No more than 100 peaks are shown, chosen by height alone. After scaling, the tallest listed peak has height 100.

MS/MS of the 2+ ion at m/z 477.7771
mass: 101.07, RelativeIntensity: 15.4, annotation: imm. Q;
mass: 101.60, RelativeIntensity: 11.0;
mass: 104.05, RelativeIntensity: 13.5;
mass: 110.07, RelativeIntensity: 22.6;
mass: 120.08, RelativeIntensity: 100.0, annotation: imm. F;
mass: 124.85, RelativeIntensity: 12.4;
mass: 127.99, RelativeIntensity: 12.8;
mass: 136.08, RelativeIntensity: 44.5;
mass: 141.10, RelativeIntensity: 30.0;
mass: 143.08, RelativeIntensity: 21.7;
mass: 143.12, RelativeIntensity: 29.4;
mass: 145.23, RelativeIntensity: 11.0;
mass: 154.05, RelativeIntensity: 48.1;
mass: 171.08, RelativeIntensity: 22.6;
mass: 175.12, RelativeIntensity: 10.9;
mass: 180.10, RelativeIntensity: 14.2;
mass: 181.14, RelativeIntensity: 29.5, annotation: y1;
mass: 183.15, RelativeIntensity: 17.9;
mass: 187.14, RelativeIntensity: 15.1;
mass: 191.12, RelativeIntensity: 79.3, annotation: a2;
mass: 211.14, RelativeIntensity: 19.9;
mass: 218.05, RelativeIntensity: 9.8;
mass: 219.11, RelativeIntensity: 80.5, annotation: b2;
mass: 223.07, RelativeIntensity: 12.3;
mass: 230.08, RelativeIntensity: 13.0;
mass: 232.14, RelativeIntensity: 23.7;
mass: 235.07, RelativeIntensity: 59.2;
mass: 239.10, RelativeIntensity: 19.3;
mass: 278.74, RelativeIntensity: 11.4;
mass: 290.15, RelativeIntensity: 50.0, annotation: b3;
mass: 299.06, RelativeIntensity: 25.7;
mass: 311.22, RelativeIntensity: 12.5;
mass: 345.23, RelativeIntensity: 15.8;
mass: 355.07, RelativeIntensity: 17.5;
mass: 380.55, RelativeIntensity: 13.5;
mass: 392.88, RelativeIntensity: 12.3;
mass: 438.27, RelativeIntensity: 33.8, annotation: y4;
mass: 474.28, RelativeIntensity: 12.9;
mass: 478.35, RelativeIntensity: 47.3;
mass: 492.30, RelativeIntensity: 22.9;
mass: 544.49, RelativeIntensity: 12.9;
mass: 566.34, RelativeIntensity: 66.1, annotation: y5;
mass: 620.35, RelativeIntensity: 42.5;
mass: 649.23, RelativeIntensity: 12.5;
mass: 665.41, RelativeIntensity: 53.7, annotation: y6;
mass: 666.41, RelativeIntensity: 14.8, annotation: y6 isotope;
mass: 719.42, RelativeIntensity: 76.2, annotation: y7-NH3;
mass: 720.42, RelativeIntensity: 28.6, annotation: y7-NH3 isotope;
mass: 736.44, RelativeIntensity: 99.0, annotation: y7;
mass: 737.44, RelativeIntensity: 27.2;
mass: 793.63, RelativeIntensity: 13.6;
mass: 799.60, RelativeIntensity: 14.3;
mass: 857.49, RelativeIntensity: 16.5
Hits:
  AFAVQSAVR[+6.0201]	high, 99%
Calculated monoisotopic mass: 953.5390 Da
Error: +0.7 ppm
Bonds covered: 5 of 8
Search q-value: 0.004
Source protein: Ribosome biogenesis protein BMS1 homolog (BMS1, Q14692)
Residues: 44-52
Protein's organism: Homo sapiens
Residues whose order the peaks leave open: A1-F2, S6-V8

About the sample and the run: Sample source (organism): Homo sapiens. Quantitative proteomic characterization of stomach (gastric) cancer cell lines using a SILAC-labelled reference proteome as an internal standard. Several gastric cancer cell lines (SNU-1, SNU-5, SNU-16, MKN-45, MKN-74) were analysed with replicates and peptide fractionation. The sample: strain: MKN-45; material: cells; health: stomach cancer; fraction: fraction 7. Digestion of the proteins employed trypsin. Acquired on Q Exactive with HCD.